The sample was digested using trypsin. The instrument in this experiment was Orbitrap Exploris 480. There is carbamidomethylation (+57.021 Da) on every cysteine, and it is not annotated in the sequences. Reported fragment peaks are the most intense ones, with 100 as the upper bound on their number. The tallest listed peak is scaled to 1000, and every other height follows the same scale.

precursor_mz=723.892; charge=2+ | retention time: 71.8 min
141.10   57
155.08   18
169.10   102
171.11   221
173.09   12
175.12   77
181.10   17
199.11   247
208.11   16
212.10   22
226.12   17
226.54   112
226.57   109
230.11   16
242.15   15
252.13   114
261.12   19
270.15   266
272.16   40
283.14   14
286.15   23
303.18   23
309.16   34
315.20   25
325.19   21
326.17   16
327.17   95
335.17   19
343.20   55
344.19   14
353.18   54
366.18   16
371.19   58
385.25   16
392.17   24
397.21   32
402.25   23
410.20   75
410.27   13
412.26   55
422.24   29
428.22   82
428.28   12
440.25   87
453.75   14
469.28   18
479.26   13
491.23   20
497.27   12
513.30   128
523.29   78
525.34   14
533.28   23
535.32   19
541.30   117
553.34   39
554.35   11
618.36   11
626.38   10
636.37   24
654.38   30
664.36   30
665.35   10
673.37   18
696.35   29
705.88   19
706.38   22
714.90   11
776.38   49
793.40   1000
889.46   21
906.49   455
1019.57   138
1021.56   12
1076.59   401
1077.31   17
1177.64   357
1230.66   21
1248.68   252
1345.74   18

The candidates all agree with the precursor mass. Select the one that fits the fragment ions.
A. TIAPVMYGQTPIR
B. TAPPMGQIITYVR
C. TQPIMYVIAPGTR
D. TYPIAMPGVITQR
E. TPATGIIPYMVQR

Choice E, TPATGIIPYMVQR.

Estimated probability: 99%
Annotated peaks:
| m/z | ion |
|---|---|
| 175.12 | y1 |
| 303.18 | y2 |
| 402.25 | y3 |
| 533.28 | y4 |
| 696.35 | y5 |
| 793.40 | y6 |
| 397.21 | y6 2+ |
| 906.49 | y7 |
| 453.75 | y7 2+ |
| 1019.57 | y8 |
| 1076.59 | y9 |
| 1177.64 | y10 |
| 1248.68 | y11 |
| 1345.74 | y12 |
| 673.37 | y12 2+ |
| 199.11 | b2 |
| 270.15 | b3 |
| 371.19 | b4 |
| 428.22 | b5 |
| 541.30 | b6 |
| 654.38 | b7 |
| 286.15 | y2-NH3 |
| 776.38 | y6-NH3 |
| 889.46 | y7-NH3 |
| 1230.66 | y11-H2O |
| 664.36 | y12-H2O 2+ |
| 181.10 | b2-H2O |
| 252.13 | b3-H2O |
| 353.18 | b4-H2O |
| 410.20 | b5-H2O |
| 523.29 | b6-H2O |
| 636.37 | b7-H2O |
| 171.11 | a2 |
| 242.15 | a3 |
| 343.20 | a4 |
| 513.30 | a6 |
| 626.38 | a7 |
| 141.10 | PA-CO internal |
| 155.08 | AT-H2O internal |
| 169.10 | PA internal |
| 173.09 | AT internal |
| 212.10 | ATG-H2O internal |
| 230.11 | ATG internal |
| 261.12 | PY internal |
| 272.16 | TGI internal |
| 327.17 | PATG internal |
| 385.25 | TGII internal |
| 392.17 | PYM internal |
| 440.25 | PATGI internal |
| 553.34 | PATGII internal |